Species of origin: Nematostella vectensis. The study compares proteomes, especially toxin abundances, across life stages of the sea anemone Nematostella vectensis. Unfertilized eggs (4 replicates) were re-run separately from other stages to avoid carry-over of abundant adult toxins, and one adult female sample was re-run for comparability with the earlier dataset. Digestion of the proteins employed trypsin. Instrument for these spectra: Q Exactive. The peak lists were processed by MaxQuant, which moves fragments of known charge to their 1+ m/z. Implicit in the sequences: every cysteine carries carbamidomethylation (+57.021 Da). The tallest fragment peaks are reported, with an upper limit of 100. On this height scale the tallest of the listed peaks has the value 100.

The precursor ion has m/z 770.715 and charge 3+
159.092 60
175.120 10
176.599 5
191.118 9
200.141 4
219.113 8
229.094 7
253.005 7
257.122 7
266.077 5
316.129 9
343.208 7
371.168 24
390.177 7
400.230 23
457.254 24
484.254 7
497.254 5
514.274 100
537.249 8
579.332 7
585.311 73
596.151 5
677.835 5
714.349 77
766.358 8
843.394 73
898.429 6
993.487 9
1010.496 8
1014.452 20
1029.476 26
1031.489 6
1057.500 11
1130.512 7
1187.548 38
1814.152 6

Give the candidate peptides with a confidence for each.
- FAGNFFVNLLGTWEEAGGGPAR, very high

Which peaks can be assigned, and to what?
- immonium W, 159.092
- y1, 175.120
- a2, 191.118
- b2, 219.113
- int. WE, 316.129
- y3, 343.208
- b4, 390.177
- y4, 400.230
- y5, 457.254
- y6-17, 497.254
- y6, 514.274
- b5, 537.249
- y7, 585.311
- y8, 714.349
- b7-17, 766.358
- y9, 843.394
- b9-17, 993.487
- b9, 1010.496
- y10, 1029.476
- y11, 1130.512
- y12, 1187.548

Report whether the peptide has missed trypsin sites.
No, none.

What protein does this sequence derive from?
Translocon Sec61/SecY plug domain-containing protein (NEMVEDRAFT_v1g190623, A7SJW4), residues 312 to 333.

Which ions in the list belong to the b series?
b2, b4, b5 and b9.